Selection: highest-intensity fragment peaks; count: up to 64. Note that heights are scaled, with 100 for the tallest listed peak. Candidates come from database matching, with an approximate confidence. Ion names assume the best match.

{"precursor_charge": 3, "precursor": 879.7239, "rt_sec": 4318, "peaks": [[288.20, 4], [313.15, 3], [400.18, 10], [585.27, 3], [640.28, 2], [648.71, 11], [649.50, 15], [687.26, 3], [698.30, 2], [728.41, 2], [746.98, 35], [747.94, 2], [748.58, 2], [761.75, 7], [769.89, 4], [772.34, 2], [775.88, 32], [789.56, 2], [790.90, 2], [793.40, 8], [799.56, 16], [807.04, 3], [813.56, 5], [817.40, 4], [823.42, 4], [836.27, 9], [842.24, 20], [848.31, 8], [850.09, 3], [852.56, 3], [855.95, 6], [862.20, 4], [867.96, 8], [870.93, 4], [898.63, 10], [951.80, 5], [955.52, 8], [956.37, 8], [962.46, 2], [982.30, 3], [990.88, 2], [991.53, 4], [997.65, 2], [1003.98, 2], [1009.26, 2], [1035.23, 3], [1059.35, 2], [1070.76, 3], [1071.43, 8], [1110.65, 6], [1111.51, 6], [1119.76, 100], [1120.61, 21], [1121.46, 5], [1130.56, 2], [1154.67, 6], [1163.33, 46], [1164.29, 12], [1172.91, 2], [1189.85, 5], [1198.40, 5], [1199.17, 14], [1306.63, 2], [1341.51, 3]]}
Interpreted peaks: 585.27 y(4), 698.30 y(5), 997.65 y(8), 648.71 y(11)++, 898.63 y(17)++, 955.52 y(18)++, 990.88 y(19)++, 1071.43 y(20)++, 1119.76 y(21)++, 746.98 y(21)+++, 1163.33 y(22)++, 775.88 y(22)+++, 1198.40 y(23)++, 799.56 y(23)+++, 313.15 b(4), 400.18 b(5), 728.41 b(8), 842.24 b(9), 1059.35 b(11), 1341.51 b(15)
First choice: [+42.0106]-AGAASPC[+57.0215]ANGC[+57.0215]GPGAPSDAEVLHLC[+57.0215]R (high)
Modifications: acetylation on the N-terminus, carbamidomethylation on C7, carbamidomethylation on C11 and carbamidomethylation on C25; Formula: C106H169N35O38S3; Precursor mass error: -1.2 ppm; Bond coverage: 12 of 25; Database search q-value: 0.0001; Organism: Homo sapiens; Neutral mass: 2636.150 Da

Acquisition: The sample was obtained from Homo sapiens. Experimental condition: fraction: 5. The digestion used trypsin. Fragmentation by CID; spectra measured on Orbitrap Fusion Lumos. The fragment scans are low resolution (about ±0.5 m/z).